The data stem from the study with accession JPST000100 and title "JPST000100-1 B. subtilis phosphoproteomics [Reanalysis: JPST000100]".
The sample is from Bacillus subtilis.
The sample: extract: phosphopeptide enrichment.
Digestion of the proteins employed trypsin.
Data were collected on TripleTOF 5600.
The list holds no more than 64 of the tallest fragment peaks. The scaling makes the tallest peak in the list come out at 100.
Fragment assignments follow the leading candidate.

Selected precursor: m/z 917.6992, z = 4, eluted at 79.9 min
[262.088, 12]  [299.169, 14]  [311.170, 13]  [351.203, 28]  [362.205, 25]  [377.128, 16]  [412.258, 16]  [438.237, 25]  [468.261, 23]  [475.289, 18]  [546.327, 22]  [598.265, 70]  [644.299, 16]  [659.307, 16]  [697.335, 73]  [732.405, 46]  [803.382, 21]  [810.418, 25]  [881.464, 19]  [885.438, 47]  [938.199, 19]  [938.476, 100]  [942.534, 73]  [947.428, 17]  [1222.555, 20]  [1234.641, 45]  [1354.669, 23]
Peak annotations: 351.203 y3, 438.237 y4, 598.265 y5, 697.335 y6, 810.418 y7, 881.464 y8, 938.476 y9, 1354.669 y13, 311.170 b3-H2O
Shortlist:
1. ISQSYVAYDDRDVLLFHQYSSEIGALVC[Carbamidomethyl]SFGK (very likely)
PTMs: carbamidomethylation on C28
Theoretical neutral mass: 3666.7664 Da
Mass error: +0.3 ppm
Matched intensity: 45%
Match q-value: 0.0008
Protein match: Uncharacterized protein YxiF (yxiF, P42298)
Organism: Bacillus subtilis
Observed mass: 3666.768 Da
Residues whose order the peaks leave open: I1-Y19, S20-I23, F30-K32